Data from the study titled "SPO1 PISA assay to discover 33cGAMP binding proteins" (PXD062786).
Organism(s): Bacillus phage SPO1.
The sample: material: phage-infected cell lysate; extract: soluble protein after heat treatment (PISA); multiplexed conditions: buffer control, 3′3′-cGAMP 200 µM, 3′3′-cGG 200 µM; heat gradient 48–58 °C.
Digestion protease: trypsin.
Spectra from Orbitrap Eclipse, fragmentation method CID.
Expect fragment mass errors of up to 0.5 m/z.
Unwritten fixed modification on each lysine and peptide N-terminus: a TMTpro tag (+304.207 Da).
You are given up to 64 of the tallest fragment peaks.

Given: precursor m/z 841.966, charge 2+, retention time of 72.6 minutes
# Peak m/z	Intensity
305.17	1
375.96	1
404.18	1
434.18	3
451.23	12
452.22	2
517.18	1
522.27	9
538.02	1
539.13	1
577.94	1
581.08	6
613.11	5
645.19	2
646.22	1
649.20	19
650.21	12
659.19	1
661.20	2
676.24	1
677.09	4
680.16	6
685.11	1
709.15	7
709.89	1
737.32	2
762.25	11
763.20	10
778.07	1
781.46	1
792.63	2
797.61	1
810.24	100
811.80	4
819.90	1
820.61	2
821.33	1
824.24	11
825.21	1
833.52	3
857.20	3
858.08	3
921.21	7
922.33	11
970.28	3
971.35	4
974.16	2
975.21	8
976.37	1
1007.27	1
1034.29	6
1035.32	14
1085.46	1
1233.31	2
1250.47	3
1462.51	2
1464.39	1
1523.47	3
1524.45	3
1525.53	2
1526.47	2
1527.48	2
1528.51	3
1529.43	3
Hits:
1) EM(ox)QPDIPTK [0.98]
Formula: C61[13C]14H125N13[15N]4O23S; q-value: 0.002; Neutral mass: 1681.917 Da; Order taken from the database: E1-M2, P4-D5, P7-T8
Fragment ions: {"y1": 451.23, "y3": 649.20, "y4": 762.25, "b2": 581.08, "b3": 709.15, "b5": 921.21, "b6": 1034.29, "y1 M+1": 452.22}